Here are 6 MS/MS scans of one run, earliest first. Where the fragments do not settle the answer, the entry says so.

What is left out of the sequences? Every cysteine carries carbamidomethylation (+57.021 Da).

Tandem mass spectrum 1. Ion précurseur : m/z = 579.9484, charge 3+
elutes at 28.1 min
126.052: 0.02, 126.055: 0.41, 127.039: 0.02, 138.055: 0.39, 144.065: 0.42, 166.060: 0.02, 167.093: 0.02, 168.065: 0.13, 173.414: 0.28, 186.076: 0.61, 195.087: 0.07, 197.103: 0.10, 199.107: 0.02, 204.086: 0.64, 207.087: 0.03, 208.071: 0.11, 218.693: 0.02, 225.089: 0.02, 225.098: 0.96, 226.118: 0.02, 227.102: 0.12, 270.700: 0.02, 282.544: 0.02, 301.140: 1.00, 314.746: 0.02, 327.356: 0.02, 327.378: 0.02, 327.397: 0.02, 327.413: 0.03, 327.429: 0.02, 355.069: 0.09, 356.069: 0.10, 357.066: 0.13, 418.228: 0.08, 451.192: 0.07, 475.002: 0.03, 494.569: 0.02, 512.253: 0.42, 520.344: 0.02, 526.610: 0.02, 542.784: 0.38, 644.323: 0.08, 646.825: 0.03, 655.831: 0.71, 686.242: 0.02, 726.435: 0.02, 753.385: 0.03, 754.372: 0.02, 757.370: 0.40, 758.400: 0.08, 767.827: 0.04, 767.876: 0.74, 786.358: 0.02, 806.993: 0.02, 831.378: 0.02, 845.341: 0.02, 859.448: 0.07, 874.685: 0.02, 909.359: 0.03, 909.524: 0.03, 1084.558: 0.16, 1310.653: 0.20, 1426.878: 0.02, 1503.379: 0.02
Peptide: no reliable match

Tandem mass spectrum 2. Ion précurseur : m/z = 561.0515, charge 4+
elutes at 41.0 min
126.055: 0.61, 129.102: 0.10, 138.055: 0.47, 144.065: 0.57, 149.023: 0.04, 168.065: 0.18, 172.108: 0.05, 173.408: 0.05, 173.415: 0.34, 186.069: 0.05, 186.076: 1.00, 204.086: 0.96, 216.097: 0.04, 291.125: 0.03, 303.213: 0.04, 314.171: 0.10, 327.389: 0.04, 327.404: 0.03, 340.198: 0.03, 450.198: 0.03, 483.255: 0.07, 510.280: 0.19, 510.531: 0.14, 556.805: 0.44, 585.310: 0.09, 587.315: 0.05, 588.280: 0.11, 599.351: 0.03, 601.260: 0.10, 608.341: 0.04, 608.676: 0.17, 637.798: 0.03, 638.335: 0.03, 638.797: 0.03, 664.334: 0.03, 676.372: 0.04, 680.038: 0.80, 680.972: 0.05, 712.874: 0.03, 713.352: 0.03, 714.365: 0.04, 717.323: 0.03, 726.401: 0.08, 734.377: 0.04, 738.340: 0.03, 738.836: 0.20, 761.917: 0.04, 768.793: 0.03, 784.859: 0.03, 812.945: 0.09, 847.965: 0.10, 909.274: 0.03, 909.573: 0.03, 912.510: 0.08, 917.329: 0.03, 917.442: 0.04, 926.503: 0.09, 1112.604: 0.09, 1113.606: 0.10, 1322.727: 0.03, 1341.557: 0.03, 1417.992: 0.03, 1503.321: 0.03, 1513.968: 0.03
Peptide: unidentified

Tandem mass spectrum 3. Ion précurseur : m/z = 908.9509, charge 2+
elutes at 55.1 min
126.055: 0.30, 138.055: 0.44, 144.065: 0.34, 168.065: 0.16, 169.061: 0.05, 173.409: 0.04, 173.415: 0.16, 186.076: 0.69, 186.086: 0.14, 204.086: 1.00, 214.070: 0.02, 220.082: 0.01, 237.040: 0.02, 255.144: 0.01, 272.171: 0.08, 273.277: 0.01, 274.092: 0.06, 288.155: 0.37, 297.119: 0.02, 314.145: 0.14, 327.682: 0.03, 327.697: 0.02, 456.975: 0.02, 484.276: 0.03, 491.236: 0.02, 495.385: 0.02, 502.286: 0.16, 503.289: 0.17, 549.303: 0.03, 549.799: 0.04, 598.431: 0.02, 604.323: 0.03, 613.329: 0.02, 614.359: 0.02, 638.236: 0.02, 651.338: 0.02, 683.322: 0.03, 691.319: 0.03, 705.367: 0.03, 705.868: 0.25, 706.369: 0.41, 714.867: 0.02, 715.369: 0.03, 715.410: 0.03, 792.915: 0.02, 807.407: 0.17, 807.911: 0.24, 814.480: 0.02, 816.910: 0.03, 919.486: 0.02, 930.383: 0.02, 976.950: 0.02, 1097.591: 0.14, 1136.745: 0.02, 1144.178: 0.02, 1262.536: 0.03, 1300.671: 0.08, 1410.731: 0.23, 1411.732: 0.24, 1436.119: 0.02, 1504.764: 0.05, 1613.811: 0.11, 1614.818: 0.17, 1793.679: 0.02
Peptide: GQQPADVTGTALPR, carrying O-linked sugar of composition HexNAc2 (+406.159 Da) at an undetermined site (strong)
Labelled peaks:
- 138.055: HexNAc fragment oxonium
- 144.065: HexNAc fragment oxonium
- 168.065: HexNAc-2H2O oxonium
- 169.061: b2-NH3
- 186.076: HexNAc-H2O oxonium
- 186.086: b2
- 204.086: HexNAc oxonium
- 255.144: y2-NH3
- 272.171: y2
- 297.119: b3-NH3
- 314.145: b3
- 549.303: y11++
- 604.323: y12-H2O++
- 613.329: y12++
- 614.359: y6
- 705.868: Y0++
- 706.369: Y0++ isotope
- 715.410: y7
- 807.407: Y1++
- 807.911: Y1++ isotope
- 814.480: y8
- 1097.591: y11
- 1410.731: Y0
- 1411.732: Y0 isotope
- 1613.811: Y1
- 1614.818: Y1 isotope

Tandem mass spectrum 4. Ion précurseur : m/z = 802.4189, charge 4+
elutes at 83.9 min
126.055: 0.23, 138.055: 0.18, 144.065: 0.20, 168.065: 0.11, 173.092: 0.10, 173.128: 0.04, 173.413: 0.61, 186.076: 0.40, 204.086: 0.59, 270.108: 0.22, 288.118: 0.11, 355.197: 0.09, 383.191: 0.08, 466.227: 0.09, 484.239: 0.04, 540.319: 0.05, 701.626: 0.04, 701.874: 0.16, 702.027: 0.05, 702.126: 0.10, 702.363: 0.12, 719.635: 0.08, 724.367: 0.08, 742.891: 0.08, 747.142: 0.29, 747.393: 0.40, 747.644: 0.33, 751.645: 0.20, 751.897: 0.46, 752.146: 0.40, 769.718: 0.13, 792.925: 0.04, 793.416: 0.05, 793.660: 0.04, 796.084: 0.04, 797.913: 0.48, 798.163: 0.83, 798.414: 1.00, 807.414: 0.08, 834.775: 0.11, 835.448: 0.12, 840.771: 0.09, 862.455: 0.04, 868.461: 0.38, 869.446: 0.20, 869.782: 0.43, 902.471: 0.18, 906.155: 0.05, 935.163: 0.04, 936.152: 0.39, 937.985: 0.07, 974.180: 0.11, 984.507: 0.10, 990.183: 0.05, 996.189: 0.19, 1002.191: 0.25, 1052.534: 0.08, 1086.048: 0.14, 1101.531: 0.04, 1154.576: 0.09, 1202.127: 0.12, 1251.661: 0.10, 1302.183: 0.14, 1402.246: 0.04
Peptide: no confident match

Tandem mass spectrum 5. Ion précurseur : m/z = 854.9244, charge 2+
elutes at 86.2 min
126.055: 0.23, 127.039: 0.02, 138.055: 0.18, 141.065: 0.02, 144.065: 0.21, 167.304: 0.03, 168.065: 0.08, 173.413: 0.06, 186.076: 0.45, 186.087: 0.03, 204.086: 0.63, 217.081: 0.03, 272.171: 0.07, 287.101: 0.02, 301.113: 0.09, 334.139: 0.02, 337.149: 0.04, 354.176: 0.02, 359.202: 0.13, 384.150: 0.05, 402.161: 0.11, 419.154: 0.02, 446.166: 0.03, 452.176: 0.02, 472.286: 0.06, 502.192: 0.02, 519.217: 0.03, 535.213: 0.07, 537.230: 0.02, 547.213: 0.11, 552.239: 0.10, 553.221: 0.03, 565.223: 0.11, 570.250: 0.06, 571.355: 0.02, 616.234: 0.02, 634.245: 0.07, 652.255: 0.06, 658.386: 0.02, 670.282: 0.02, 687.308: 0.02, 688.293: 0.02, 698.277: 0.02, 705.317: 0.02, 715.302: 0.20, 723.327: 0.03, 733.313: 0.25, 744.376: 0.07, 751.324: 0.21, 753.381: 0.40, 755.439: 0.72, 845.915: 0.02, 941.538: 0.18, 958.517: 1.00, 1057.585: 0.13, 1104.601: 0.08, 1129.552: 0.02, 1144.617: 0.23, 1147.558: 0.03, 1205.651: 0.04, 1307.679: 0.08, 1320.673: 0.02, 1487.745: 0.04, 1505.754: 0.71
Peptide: GGADTYSVPSVLSPR and O-linked sugar of composition HexNAc1 (+203.079 Da), position not fixed by the fragments (strong)
Labelled peaks:
- 138.055: HexNAc fragment oxonium
- 144.065: HexNAc fragment oxonium
- 168.065: HexNAc-2H2O oxonium
- 186.076: HexNAc-H2O oxonium
- 186.087: b3
- 204.086: HexNAc oxonium
- 217.081: internal DT
- 272.171: y2
- 301.113: b4
- 359.202: y3
- 384.150: b5-H2O
- 402.161: b5
- 472.286: y4
- 537.230: a6
- 547.213: b6-H2O
- 565.223: b6
- 571.355: y5
- 634.245: b7-H2O
- 652.255: b7
- 658.386: y6
- 723.327: a8
- 733.313: b8-H2O
- 751.324: b8
- 753.381: Y0++
- 755.439: y7
- 941.538: y9
- 1104.601: y10
- 1129.552: b12-H2O
- 1147.558: b12
- 1205.651: y11
- 1320.673: y12
- 1505.754: Y0

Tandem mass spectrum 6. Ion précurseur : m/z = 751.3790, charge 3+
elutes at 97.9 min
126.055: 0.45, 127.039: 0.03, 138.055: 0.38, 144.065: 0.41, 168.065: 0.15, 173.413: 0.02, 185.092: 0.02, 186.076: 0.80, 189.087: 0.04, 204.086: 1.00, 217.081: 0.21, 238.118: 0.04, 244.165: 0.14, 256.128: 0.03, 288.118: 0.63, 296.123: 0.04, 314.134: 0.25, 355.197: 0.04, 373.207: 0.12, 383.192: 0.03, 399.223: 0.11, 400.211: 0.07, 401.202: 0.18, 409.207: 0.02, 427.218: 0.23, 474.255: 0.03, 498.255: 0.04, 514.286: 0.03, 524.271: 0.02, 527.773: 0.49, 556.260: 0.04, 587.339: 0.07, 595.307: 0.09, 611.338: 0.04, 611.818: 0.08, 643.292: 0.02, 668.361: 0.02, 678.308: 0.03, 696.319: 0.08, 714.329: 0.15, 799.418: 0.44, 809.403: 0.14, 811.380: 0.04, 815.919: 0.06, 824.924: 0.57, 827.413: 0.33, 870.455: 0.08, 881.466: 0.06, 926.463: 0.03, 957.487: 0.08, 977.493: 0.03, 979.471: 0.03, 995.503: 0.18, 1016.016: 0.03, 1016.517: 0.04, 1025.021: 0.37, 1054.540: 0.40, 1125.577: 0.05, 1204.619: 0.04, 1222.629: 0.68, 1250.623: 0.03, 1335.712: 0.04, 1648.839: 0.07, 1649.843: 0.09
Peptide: SEALPTDLPAPSAPDLTEPK plus O-linked sugar of composition HexNAc1 (+203.079 Da), site not determined (strong)
Labelled peaks:
- 138.055: HexNAc fragment oxonium
- 144.065: HexNAc fragment oxonium
- 168.065: HexNAc-2H2O oxonium
- 185.092: internal PS
- 186.076: HexNAc-H2O oxonium
- 189.087: a2
- 204.086: HexNAc oxonium
- 217.081: b2
- 238.118: internal APS-H2O
- 244.165: y2
- 256.128: internal APS
- 288.118: b3
- 296.123: internal PTD-H2O
- 314.134: internal PTD
- 355.197: y3-H2O
- 373.207: y3
- 383.192: b4-H2O
- 400.211: y7++
- 401.202: b4
- 427.218: y8-NH3++
- 474.255: y4
- 498.255: b5
- 524.271: internal PTDLP
- 527.773: y10++
- 556.260: internal PDLTE
- 587.339: y5
- 595.307: internal PTDLPA
- 611.818: y12++
- 668.361: y13++
- 696.319: b7-H2O
- 714.329: b7
- 799.418: y7
- 809.403: b8-H2O
- 815.919: y16-H2O++
- 824.924: y16++
- 827.413: b8
- 870.455: y8
- 881.466: y17++
- 957.487: y9
- 977.493: b10-H2O
- 995.503: b10
- 1025.021: Y0++
- 1054.540: y10
- 1125.577: y11
- 1204.619: y12-H2O
- 1222.629: y12
- 1250.623: b13
- 1335.712: y13
- 1648.839: y16
- 1649.843: y16 isotope

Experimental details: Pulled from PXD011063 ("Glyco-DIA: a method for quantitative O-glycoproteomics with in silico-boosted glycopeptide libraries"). Taxonomy: Homo sapiens. Method development for quantitative O-glycoproteomics using data-independent acquisition with a spectral library of core1 O-glycopeptides built from cell lines and human serum. Serum digested with trypsin after RapiGest, reduction and alkylation; C18 cleanup; neuraminidase desialylation; Jacalin lectin weak affinity chromatography for T/Tn glycopeptides; high-pH fractionation; Orbitrap Fusion HCD DDA. Experimental condition: material: cells; extract: tryptic digest, VVA lectin enrichment (Tn glycopeptides). The sample was digested using trypsin. Instrument = Orbitrap Fusion; fragmentation = HCD.